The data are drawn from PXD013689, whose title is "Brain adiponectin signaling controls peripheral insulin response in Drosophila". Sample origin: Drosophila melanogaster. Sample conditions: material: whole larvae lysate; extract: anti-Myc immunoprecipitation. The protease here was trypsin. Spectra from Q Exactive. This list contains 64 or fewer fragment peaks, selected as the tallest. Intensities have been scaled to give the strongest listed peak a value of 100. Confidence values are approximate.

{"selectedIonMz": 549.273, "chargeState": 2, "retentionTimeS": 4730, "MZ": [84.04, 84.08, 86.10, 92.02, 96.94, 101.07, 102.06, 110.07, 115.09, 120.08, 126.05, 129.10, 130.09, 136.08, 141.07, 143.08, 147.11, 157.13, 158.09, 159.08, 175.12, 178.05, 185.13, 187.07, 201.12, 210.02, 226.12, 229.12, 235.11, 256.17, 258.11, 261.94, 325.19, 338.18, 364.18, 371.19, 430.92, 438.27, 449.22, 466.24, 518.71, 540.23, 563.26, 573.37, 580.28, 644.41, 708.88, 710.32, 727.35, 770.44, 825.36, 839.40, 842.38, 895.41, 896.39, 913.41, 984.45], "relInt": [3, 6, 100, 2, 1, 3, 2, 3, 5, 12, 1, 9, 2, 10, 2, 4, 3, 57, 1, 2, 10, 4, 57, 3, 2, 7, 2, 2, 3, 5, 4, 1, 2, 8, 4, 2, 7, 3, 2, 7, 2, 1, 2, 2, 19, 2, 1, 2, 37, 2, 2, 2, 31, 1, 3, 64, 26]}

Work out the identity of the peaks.
  175.12 y1
  338.18 y2
  466.24 y3
  580.28 y4
  727.35 y5
  364.18 y5++
  842.38 y6
  913.41 y7
  984.45 y8
  185.13 b2
  256.17 b3
  371.19 b4
  158.09 y1-NH3
  449.22 y3-NH3
  563.26 y4-NH3
  710.32 y5-NH3
  825.36 y6-NH3
  895.41 y7-H2O
  896.39 y7-NH3
  157.13 a2
  115.09 int AA-CO
  143.08 int AA
  159.08 int AD-CO
  187.07 int AD
  258.11 int AAD
  84.04 immonium Q-NH3
  86.10 immonium L/I
  101.07 immonium Q
  120.08 immonium F
  136.08 immonium Y

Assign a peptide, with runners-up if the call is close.
LAADFNQYR (0.99)

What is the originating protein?
Paramyosin, long form (Prm, P35415), residues 490 to 498.

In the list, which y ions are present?
y1, y2, y3, y4, y5, y6, y7 and y8.

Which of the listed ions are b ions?
b2, b3 and b4.

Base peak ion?
m/z 86.10 = immonium L/I; the immonium ion of leucine or isoleucine.